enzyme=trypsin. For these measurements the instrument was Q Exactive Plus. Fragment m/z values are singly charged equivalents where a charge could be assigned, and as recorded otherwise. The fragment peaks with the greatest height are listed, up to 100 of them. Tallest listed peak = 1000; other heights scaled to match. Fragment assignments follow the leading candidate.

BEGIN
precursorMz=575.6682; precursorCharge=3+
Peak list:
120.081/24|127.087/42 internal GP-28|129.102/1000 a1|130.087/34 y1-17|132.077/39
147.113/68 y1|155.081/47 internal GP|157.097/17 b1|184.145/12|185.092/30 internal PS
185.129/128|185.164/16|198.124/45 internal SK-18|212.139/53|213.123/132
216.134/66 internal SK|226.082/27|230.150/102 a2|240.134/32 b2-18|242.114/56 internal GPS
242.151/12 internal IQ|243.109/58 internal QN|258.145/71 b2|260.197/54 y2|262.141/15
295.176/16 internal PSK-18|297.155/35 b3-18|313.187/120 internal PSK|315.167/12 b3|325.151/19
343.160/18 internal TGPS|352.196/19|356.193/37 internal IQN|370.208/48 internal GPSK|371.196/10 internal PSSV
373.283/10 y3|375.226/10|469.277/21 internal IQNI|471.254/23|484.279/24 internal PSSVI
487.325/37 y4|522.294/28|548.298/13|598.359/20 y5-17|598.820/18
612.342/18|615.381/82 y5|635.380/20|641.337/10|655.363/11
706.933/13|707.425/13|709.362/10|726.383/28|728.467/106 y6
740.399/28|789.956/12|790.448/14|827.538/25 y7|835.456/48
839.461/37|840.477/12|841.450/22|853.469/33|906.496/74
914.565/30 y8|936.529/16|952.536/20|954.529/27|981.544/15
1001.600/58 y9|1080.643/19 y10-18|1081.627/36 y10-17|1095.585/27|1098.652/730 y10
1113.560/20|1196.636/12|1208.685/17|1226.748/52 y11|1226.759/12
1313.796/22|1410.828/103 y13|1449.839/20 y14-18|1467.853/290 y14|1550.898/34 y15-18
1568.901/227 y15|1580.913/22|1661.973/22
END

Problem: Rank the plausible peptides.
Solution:
- (cam)-VTGPSKPSSVIQNIIK (0.85)
- something unlisted (0.15)

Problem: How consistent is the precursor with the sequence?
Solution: The m/z should be 575.6684 in theory, so the error is -0.3 ppm.

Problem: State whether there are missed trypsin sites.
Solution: The peptide contains none.